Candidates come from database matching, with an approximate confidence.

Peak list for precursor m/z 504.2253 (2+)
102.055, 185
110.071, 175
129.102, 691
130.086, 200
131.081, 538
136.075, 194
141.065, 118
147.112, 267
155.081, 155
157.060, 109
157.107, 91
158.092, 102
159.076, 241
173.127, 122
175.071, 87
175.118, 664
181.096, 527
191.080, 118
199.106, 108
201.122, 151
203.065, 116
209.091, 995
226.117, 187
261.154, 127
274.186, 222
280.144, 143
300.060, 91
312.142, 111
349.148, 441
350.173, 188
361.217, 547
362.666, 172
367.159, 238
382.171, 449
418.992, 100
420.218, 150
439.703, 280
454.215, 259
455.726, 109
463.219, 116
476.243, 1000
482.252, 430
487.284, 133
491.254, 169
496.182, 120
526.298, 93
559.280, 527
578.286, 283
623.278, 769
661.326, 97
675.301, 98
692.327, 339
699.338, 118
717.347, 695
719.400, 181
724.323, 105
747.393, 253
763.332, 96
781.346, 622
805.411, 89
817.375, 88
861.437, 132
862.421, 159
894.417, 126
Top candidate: EPGTM[+15.9949]DSVR [99%]
Elemental formula: C39H66N12O17S | Calculated monoisotopic mass: 1006.4390 Da | Mass error: -2.9 ppm | Neutral mass: 1006.436 Da | Termini: one end was not made by the enzyme | Order not fixed by the main ion series: none
Peaks accounted for:
102.055, 185 <a(1)>
110.071, 175 <unknown>
129.102, 691 <unknown>
130.086, 200 <unknown>
131.081, 538 <int(GT-CO)>
136.075, 194 <unknown>
141.065, 118 <int(GT-H2O)>
147.112, 267 <unknown>
155.081, 155 <int(PG)>
157.060, 109 <unknown>
157.107, 91 <y(1)-H2O>
158.092, 102 <y(1)-NH3>
159.076, 241 <int(GT)>
173.127, 122 <unknown>
175.071, 87 <int(DS-CO)>
175.118, 664 <y(1)>
181.096, 527 <unknown>
191.080, 118 <unknown>
199.106, 108 <a(2)>
201.122, 151 <unknown>
203.065, 116 <int(DS)>
209.091, 995 <b(2)-H2O>
226.117, 187 <unknown>
261.154, 127 <unknown>
274.186, 222 <y(2)>
280.144, 143 <y(5)-CH4SO 2+>
300.060, 91 <unknown>
312.142, 111 <y(5) 2+>
349.148, 441 <unknown>
350.173, 188 <unknown>
361.217, 547 <y(3)>
362.666, 172 <y(6) 2+>
367.159, 238 <b(4)-H2O>
382.171, 449 <y(7)-H2O 2+>
418.992, 100 <unknown>
420.218, 150 <unknown>
439.703, 280 <y(8) 2+>
454.215, 259 <unknown>
455.726, 109 <unknown>
463.219, 116 <unknown>
476.243, 1000 <y(4)>
482.252, 430 <unknown>
487.284, 133 <unknown>
491.254, 169 <unknown>
496.182, 120 <unknown>
526.298, 93 <unknown>
559.280, 527 <y(5)-CH4SO>
578.286, 283 <unknown>
623.278, 769 <y(5)>
661.326, 97 <unknown>
675.301, 98 <unknown>
692.327, 339 <unknown>
699.338, 118 <unknown>
717.347, 695 <y(7)-CH4SO>
719.400, 181 <unknown>
724.323, 105 <y(6)>
747.393, 253 <unknown>
763.332, 96 <y(7)-H2O>
781.346, 622 <y(7)>
805.411, 89 <unknown>
817.375, 88 <unknown>
861.437, 132 <unknown>
862.421, 159 <unknown>
894.417, 126 <unknown>

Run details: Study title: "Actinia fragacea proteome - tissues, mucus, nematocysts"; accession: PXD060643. The sample derives from Actinia fragacea. The sample: extract: SDT buffer protein extract, trypsin digest. The digestion used trypsin. The measurements used Q Exactive HF as the mass spectrometer and HCD for fragmentation.